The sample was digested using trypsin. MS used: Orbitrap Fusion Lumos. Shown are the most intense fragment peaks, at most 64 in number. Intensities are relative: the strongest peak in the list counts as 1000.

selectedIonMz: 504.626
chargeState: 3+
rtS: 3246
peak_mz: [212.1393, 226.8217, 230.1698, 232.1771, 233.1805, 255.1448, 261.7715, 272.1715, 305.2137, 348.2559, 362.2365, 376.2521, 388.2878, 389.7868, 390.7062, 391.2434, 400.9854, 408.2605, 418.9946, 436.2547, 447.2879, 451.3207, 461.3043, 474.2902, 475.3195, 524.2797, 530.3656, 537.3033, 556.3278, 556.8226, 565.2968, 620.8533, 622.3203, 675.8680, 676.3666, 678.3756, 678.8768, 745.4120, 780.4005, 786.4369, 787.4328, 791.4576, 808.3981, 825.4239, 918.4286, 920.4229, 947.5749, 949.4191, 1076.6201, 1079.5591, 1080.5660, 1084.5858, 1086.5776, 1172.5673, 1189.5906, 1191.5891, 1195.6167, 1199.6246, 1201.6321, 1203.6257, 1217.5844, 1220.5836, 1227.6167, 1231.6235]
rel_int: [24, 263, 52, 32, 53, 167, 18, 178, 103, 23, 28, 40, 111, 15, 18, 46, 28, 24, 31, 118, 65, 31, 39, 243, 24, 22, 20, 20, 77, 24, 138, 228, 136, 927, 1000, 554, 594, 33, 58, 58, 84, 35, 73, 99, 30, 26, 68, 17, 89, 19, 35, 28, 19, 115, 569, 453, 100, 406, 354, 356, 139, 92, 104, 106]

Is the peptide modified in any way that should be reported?
Yes. To be listed: a TMTpro tag on the N-terminus and a TMTpro tag on K5.

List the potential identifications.
* (tmtpro)-MEGWK(tmtpro)PR, 99%

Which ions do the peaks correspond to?
y2-NH3 (255.14), y2 (272.17), tag ion (305.21), a1 (408.26), b1 (436.25), y5++ (474.29), a2 (537.30), b2 (565.30), b5++ (620.85), b3 (622.32), a4 (780.40), b4 (808.40), y5 (947.57), y6 (1076.62)